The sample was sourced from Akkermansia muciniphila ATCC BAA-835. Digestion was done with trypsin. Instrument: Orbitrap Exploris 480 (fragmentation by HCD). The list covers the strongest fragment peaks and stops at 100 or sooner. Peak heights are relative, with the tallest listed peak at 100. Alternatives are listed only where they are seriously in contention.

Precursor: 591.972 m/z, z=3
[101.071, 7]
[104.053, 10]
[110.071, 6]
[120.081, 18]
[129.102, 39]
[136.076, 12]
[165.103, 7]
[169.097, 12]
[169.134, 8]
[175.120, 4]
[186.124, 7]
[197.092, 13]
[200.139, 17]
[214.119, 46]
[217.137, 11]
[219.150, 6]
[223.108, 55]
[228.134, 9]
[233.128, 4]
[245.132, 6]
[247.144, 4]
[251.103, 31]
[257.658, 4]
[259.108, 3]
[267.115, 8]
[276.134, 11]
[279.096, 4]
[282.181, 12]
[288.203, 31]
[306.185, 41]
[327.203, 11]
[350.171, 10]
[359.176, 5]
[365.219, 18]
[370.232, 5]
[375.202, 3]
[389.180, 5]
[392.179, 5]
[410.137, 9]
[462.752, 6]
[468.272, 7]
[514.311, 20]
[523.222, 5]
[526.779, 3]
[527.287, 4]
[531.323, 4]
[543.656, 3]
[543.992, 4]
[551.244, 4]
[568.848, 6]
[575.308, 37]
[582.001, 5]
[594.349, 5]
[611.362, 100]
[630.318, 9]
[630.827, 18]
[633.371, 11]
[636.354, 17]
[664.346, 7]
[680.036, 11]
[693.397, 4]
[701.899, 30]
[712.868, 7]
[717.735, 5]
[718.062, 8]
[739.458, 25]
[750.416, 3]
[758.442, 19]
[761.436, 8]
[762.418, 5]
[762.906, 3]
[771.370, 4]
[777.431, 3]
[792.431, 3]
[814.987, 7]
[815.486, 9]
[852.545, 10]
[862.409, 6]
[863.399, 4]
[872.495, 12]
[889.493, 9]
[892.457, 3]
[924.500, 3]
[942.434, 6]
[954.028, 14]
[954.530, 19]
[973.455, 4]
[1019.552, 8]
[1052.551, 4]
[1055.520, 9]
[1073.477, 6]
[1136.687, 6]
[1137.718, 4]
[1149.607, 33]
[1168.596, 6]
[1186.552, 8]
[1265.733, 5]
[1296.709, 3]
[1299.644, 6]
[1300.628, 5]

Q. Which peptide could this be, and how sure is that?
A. SYVFQPYQMVKDLR [0.99]

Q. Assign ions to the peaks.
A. 101.071 [imm. Q] | 104.053 [imm. M] | 120.081 [imm. F] | 136.076 [imm. Y] | 175.120 [y1] | 223.108 [a2] | 251.103 [b2] | 288.203 [y2] | 350.171 [b3] | 359.176 [int QMV] | 375.202 [int VFQ] | 389.180 [int QPY] | 526.779 [y8++] | 531.323 [y4] | 575.308 [y9++] | 630.827 [y10-NH3++] | 712.868 [y11++] | 761.436 [y6] | 762.418 [y12++] | 889.493 [y7] | 1052.551 [y8] | 1149.607 [y9]
Probably mixed in: VNLMYDILHEGNIIKPPKGGR (4+, m/z 591.83): 214.119 [b2] | 327.203 [b3] | 514.311 [y5] | 611.362 [y6] | 739.458 [y7] | 852.545 [y8] | 1136.687 [y11] | 1265.733 [y12]